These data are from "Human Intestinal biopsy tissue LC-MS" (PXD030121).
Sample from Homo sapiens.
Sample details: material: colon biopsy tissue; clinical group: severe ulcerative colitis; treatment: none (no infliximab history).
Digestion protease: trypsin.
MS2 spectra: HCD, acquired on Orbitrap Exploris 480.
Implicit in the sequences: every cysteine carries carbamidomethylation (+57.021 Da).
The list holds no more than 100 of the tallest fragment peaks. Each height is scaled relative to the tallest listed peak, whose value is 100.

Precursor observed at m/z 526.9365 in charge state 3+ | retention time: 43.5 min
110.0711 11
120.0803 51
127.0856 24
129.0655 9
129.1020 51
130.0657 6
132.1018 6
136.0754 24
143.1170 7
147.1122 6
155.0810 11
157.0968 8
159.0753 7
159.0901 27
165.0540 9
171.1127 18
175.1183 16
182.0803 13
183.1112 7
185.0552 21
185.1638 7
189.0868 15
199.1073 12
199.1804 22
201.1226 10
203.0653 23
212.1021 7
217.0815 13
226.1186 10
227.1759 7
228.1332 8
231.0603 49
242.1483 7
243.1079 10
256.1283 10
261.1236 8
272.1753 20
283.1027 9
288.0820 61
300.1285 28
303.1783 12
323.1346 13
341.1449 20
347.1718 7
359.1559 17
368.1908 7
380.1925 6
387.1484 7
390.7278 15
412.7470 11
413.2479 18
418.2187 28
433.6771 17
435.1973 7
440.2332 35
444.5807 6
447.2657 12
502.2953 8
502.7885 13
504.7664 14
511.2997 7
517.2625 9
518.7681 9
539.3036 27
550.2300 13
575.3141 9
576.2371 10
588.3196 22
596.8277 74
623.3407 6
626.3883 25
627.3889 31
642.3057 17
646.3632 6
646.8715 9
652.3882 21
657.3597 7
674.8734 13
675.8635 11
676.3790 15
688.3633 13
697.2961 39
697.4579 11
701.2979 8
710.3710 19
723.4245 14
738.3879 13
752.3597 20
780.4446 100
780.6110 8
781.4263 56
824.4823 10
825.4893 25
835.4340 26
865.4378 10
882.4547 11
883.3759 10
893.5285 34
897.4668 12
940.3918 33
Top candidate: DDGVGNQLGALVHQR - very strong
PTMs: none
Chemical formula: C65H107N23O23
Calculated monoisotopic mass: 1577.7910 Da
Precursor mass error: -2.1 ppm
Peptide ends: one end was not made by the enzyme
Matched peaks:
Imm-H: 110.0711
y1: 175.1183
a2: 203.0653
b2: 231.0603
internal-LGA: 242.1483
b3: 288.0820
internal-GNQ: 300.1285
y2: 303.1783
a4: 359.1559
b4: 387.1484
y7^2+: 390.7278
y3: 440.2332
y8^2+: 447.2657
y9-NH3^2+: 502.7885
y9^2+: 511.2997
y4: 539.3036
y11-NH3^2+: 588.3196
y11^2+: 596.8277
y12^2+: 646.3632
y5: 652.3882
y13^2+: 674.8734
y6: 723.4245
y7: 780.4446
y8: 893.5285